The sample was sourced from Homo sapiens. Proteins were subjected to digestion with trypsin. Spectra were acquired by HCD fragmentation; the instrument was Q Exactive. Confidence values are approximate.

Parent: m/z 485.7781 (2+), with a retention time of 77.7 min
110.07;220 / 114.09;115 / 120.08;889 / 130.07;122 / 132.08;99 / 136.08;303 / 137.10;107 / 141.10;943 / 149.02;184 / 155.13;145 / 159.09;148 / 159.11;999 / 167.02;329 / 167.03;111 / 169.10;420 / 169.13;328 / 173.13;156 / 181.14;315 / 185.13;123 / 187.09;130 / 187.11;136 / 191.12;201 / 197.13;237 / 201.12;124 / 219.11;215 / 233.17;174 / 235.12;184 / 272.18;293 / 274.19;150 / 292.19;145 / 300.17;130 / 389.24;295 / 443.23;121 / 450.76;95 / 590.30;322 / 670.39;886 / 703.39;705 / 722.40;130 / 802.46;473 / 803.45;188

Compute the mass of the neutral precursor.
A neutral mass of 969.542 Da follows from (m/z − 1.00728) × 2.

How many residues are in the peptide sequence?
A total of 8 residues.

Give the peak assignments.
ion	m/z
y1 +R[+6.0201]	181.14
y3 +FD	443.23
y4 +F	590.30
y5 +L	703.39
y6 +V	802.46
b2 +AP	169.10
a2	141.10
Imm-F	120.08

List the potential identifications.
APVLFFDR[+6.0201]
Confidence in the match: 0.99

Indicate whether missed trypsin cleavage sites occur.
Missed sites: 0.

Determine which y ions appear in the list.
y1, y3, y4, y5 and y6.